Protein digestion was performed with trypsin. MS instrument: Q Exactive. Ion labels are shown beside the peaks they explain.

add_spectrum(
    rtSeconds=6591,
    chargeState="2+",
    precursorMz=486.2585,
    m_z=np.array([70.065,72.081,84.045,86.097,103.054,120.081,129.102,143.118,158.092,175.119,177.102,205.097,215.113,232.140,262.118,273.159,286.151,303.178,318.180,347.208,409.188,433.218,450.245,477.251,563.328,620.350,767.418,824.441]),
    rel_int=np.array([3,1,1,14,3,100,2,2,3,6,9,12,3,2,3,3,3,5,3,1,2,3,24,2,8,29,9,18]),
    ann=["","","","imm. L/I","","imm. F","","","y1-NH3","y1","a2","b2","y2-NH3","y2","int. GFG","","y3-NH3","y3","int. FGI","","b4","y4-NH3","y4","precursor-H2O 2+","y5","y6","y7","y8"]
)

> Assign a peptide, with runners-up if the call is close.
FGFGIFAGR [99%]

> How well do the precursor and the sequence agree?
Using the theoretical m/z of 486.2585, one obtains an error of 0.0 ppm.

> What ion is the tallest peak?
m/z: 120.081 | Ion: imm. F | Description: the immonium ion of phenylalanine

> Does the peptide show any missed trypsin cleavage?
No.